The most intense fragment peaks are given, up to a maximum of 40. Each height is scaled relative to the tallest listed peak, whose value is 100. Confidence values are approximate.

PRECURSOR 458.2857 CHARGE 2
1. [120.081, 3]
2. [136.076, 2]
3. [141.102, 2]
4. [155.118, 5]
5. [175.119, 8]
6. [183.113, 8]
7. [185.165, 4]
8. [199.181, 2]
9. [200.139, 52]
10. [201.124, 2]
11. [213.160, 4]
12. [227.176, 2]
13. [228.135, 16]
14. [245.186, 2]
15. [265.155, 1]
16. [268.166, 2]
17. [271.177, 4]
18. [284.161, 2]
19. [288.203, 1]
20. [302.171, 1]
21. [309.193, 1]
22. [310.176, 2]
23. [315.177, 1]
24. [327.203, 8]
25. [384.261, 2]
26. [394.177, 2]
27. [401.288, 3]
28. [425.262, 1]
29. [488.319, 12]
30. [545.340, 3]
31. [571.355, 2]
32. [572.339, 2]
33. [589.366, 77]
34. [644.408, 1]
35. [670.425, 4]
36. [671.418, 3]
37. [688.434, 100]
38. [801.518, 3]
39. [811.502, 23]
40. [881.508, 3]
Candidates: {"NLVTSLLR": "99%"}
Elemental formula: C40H74N12O12 | Monoisotopic mass: 914.5549 Da | Precursor error: +2.1 ppm | Cleavages seen: 7 of 7 | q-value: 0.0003 | Observed mass: 914.557 Da
Assignments:
175.119: y1
288.203: y2
401.288: y3
488.319: y4
589.366: y5
688.434: y6
801.518: y7
228.135: b2
327.203: b3
271.177: y2-NH3
384.261: y3-NH3
571.355: y5-H2O
572.339: y5-NH3
670.425: y6-H2O
309.193: b3-H2O
310.176: b3-NH3
200.139: a2
183.113: int VT-H2O
185.165: int LV-CO
199.181: int LL-CO
201.124: int VT
213.160: int LV
227.176: int LL
284.161: int TSL-H2O
302.171: int TSL

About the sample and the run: Protein digestion was performed with trypsin. Instrument used: Orbitrap Exploris 480.